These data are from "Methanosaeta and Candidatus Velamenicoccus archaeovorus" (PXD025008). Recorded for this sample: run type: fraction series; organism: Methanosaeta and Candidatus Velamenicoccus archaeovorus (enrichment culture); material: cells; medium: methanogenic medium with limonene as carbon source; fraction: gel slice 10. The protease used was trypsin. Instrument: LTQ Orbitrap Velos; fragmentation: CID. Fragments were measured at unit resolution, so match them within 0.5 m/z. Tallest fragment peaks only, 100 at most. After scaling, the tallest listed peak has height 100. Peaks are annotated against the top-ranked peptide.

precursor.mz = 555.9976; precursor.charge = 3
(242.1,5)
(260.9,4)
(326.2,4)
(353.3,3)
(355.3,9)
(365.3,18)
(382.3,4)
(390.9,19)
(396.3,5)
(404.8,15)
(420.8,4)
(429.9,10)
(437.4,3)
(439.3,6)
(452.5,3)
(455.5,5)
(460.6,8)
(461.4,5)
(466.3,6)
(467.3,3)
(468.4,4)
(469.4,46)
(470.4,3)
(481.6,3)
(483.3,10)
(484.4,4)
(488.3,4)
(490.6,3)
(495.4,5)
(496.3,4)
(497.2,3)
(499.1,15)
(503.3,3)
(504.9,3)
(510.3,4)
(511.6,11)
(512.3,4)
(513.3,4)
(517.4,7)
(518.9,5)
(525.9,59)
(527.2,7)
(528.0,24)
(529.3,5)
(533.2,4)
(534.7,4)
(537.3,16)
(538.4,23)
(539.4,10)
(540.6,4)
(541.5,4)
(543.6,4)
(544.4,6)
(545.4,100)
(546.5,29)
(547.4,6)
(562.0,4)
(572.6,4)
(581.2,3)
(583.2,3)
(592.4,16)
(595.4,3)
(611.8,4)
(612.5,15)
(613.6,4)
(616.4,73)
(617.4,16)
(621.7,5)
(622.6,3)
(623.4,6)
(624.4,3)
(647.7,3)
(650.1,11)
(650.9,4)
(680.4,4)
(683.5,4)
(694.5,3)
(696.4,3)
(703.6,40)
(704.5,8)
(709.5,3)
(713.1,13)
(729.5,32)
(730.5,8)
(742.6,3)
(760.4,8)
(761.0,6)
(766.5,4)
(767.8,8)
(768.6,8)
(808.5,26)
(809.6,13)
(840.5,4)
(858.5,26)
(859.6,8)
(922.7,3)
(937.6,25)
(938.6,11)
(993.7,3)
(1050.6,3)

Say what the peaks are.
355.3  b3 or y3-H2O
365.3  y7^2
404.8  b7^2
429.9  y8^2
466.3  b4-NH3
469.4  b8^2
483.3  b4
484.4  b4 iso1
488.3  y4
525.9  b9^2
528.0  y10^2
545.4  y5
546.5  y5 iso1
592.4  y11^2
595.4  b5-NH3
612.5  b5
613.6  b5 iso1
616.4  y6
617.4  y6 iso1
709.5  b6
713.1  y13^2
729.5  y7
730.5  y7 iso1
760.4  b14^2
808.5  b7
809.6  b7 iso1
858.5  y8
859.6  y8 iso1
937.6  b8
938.6  b8 iso1
1050.6  b9

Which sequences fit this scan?
- LKIQEPVEIAGDLLK (prob. 99%)

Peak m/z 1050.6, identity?
For m/z 1050.6, the assignment is b9: the first 9 residues (LKIQEPVEI), charge 1+.

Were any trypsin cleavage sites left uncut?
1 (after K2).